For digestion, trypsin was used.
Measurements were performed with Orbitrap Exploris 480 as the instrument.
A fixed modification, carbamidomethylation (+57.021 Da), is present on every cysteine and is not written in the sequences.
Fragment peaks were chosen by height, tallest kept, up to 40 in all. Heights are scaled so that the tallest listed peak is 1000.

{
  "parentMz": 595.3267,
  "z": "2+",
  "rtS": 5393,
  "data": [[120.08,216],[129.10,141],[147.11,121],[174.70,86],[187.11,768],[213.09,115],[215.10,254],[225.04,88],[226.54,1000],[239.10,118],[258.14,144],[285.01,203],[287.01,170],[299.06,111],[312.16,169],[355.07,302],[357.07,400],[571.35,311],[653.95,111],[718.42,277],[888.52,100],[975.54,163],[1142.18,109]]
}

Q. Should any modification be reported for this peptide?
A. No modifications to list.

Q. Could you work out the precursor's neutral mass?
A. It is 1188.639 Da, since (m/z − 1.00728) × 2 gives that value.

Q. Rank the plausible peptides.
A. DVSGLFPDVLK
Reliability: very strong

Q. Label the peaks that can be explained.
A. 120.08 [immonium F], 129.10 [y(1)-H2O], 147.11 [y(1)], 187.11 [a(2)], 213.09 [int. PD], 215.10 [b(2)], 258.14 [int. SGL], 312.16 [int. PDV], 571.35 [y(5)], 718.42 [y(6)], 888.52 [y(8)], 975.54 [y(9)]